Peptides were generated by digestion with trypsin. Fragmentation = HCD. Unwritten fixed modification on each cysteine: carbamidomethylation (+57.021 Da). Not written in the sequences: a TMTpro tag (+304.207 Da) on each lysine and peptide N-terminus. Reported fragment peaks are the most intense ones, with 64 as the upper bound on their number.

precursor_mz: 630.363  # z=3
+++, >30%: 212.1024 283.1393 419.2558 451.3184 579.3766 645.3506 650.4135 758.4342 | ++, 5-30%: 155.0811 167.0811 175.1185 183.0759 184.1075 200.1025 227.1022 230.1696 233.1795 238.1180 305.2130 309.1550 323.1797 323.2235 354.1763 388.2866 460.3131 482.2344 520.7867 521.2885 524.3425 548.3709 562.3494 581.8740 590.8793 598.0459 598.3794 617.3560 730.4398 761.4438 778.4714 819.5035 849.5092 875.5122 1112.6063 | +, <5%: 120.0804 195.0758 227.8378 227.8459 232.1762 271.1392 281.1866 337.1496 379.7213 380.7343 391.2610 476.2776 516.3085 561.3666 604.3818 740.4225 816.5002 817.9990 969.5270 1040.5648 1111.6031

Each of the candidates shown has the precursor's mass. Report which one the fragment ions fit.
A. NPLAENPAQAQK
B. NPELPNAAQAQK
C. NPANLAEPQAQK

The answer is B, NPELPNAAQAQK. Ion types: b and y; matched: 9 for A, 12 for B and 8 for C.

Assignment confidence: 0.99
Assigned peaks: internal PN-CO 184.11, internal AQ 200.10, internal PN 212.10, internal PE 227.10, internal AAQ 271.14, internal PNA 283.14, whole tag 305.21, internal PNAA 354.18, a1 391.26, b1 419.26, y1 451.32, internal PNAAQ 482.23, b2 516.31, y2-H2O 561.37, y2-NH3 562.35, y2 579.38, a3 617.36, b3 645.35, y3 650.41, a4 730.44, b4-H2O 740.42, b4 758.43, y4-NH3 761.44, y4 778.47, y5 849.51, b6 969.53, b7 1040.56, b8 1111.60